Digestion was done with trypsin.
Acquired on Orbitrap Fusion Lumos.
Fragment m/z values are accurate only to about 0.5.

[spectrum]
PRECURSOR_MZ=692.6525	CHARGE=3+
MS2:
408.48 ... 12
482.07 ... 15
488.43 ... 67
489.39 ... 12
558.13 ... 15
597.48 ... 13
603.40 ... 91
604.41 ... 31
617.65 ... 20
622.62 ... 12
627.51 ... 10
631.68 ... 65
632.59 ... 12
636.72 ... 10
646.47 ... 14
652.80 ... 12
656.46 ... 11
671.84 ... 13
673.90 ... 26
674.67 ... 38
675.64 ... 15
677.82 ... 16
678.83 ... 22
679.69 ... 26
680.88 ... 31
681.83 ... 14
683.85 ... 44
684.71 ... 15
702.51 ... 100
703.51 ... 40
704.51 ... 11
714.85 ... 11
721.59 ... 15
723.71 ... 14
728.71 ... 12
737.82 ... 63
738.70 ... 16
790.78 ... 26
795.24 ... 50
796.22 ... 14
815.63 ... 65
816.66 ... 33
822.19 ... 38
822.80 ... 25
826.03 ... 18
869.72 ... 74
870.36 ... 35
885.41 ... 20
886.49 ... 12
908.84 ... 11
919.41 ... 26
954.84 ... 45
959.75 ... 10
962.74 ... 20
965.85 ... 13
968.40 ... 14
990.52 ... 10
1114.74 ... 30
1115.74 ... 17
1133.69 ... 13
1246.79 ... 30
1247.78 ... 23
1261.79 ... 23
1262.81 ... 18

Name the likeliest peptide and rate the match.
KPEDWVDDEFIVDPEDK
Match confidence: almost certain

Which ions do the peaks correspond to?
| m/z | ion |
|---|---|
| 408.48 | y7^2+ |
| 482.07 | y8^2+ |
| 488.43 | y4 |
| 489.39 | y4 13C |
| 558.13 | b9^2+ |
| 603.40 | y5 |
| 604.41 | y5 13C |
| 622.62 | b10-H2O^2+ |
| 631.68 | b10^2+ |
| 656.46 | b5 |
| 702.51 | y6 |
| 703.51 | y6 13C |
| 728.71 | b12-H2O^2+ |
| 737.82 | b12^2+ |
| 795.24 | b13^2+ |
| 815.63 | y7 |
| 816.66 | y7 13C |
| 962.74 | y8 |
| 965.85 | b16^2+ or y16-H2O^2+ |
| 1114.74 | b9 |
| 1115.74 | b9 13C |
| 1261.79 | b10 |
| 1262.81 | b10 13C |

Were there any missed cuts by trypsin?
Missed cleavages: none.